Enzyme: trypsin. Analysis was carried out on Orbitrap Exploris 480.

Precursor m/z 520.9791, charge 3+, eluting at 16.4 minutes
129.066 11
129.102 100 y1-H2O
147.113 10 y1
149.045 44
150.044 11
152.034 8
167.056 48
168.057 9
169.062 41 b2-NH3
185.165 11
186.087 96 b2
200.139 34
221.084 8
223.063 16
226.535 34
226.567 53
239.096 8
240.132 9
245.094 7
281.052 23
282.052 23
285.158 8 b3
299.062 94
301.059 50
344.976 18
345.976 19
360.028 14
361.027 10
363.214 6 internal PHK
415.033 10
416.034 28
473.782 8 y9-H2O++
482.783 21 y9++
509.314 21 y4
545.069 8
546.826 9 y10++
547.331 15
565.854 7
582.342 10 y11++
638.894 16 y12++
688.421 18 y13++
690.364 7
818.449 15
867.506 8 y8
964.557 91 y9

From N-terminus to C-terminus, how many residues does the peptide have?
15 residues long.

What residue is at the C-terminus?
K = lysine.

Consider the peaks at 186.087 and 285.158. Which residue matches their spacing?
They sit 99.071 apart, and that matches valine (V) (residue mass 99.068).

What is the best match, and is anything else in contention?
- GQVLAKPGSITPHKK: high, 99%

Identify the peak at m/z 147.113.
What appears at m/z 147.113 is y1, namely the last residue (K), charge 1+.

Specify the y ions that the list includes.
y1, y4, y8, y9, y10, y11, y12 and y13.